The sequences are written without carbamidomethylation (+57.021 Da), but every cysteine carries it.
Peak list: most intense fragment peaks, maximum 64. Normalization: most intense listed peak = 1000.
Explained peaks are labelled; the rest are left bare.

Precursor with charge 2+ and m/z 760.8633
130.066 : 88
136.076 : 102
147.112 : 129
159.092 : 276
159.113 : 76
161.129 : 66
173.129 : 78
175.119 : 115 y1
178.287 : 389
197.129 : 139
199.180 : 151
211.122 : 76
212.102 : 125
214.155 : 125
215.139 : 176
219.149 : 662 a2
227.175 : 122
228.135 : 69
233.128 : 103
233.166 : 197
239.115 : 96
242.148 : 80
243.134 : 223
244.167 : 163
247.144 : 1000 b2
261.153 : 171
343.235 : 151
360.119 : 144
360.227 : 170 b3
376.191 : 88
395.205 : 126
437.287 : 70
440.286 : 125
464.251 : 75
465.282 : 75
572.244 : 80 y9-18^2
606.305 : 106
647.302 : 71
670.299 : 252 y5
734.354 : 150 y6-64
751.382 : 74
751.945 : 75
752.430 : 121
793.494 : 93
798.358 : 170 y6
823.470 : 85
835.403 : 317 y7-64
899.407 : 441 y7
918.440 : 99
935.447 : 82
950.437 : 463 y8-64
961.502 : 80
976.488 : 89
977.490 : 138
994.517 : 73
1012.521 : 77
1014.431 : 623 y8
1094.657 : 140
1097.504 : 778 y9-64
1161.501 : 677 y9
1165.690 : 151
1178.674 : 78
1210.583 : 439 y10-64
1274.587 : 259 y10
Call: VFLFDTQNFM[+15.9949]SR
Match confidence: almost certain
Alternative assignments: n/a
PTMs: oxidation on M10; Formula: C69H101N17O20S; Calculated monoisotopic mass: 1519.7130 Da; Precursor mass error: -0.6 ppm; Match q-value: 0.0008; Protein's organism: Mus musculus; Observed mass: 1519.712 Da; Order taken from the database: V1-F2, N8-S11

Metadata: The biological source of the sample is Mus musculus. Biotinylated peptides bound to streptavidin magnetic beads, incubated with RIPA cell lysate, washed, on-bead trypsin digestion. Recorded for this sample: strain: EGFP-SSC cell line; material: spermatogonial stem cell lysate; treatment: H3K9me2 peptide bait; time: 48 h differentiation co-culture; extract: biotin-streptavidin peptide pull-down, on-bead digest. The digest was prepared with trypsin. The experiment used Orbitrap Fusion Lumos as its mass spectrometer. The peak lists were processed by MaxQuant, which moves fragments of known charge to their 1+ m/z.